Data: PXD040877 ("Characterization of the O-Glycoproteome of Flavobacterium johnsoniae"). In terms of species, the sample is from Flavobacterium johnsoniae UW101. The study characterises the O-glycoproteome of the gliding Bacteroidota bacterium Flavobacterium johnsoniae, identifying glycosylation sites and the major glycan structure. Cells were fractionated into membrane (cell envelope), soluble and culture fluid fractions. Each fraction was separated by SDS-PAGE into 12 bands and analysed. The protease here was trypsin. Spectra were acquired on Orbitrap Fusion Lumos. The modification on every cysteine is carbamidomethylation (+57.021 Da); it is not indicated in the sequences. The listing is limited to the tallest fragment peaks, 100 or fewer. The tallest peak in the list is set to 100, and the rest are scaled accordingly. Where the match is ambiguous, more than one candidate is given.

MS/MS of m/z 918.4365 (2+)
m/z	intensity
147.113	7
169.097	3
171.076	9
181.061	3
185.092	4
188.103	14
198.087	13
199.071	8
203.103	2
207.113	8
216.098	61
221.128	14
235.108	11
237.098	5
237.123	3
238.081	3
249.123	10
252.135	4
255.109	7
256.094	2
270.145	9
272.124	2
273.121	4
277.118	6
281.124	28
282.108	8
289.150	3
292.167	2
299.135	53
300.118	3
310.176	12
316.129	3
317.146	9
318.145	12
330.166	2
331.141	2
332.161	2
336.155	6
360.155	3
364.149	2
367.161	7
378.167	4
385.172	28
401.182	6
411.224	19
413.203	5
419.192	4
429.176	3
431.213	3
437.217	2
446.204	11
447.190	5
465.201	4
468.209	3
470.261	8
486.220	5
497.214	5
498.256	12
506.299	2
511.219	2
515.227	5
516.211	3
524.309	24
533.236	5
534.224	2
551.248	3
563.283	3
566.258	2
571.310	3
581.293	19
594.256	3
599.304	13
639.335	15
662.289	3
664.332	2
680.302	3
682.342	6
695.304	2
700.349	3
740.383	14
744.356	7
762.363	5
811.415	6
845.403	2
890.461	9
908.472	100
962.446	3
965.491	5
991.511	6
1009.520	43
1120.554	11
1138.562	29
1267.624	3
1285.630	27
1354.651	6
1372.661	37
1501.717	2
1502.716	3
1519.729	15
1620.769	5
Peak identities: 147.113 (y1), 310.176 (y2), 411.224 (y3), 524.309 (y4), 639.335 (y5), 740.383 (y6), 811.415 (y7), 908.472 (y8), 1009.520 (y9), 1138.562 (y10), 1285.630 (y11), 1372.661 (y12), 1519.729 (y13), 1620.769 (y14), 216.098 (b2), 317.146 (b3), 551.248 (b5), 292.167 (y2-H2O), 506.299 (y4-H2O), 890.461 (y8-H2O), 991.511 (y9-H2O), 1120.554 (y10-H2O), 1267.624 (y11-H2O), 1354.651 (y12-H2O), 1501.717 (y13-H2O), 1502.716 (y13-NH3), 198.087 (b2-H2O), 199.071 (b2-NH3), 299.135 (b3-H2O), 300.118 (b3-NH3), 446.204 (b4-H2O), 447.190 (b4-NH3), 533.236 (b5-H2O), 534.224 (b5-NH3), 680.302 (b6-H2O), 188.103 (a2), 289.150 (a3), 169.097 (internal-PA), 185.092 (internal-TT-H2O), 203.103 (internal-TT), 207.113 (internal-FS-CO), 221.128 (internal-TF-CO), 235.108 (internal-FS), 249.123 (internal-TF), 252.135 (internal-TPA-H2O), 270.145 (internal-TPA), 277.118 (internal-FE), 318.145 (internal-TFS-H2O), 330.166 (internal-TDL), 336.155 (internal-TFS), 360.155 (internal-FET-H2O), 364.149 (internal-SFE), 378.167 (internal-FET), 385.172 (internal-PATD), 431.213 (internal-TDLT), 465.201 (internal-SFET), 498.256 (internal-PATDL), 511.219 (internal-FSFE), 599.304 (internal-PATDLT)
Candidate peptides:
#1 NTTFSFETPATDLTYK - 0.99
Chemical formula: C83H122N18O29
Calculated monoisotopic mass: 1834.8625 Da
Error: -2.2 ppm
Share of listed intensity explained: 78%
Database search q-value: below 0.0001
Protein's organism: Flavobacterium johnsoniae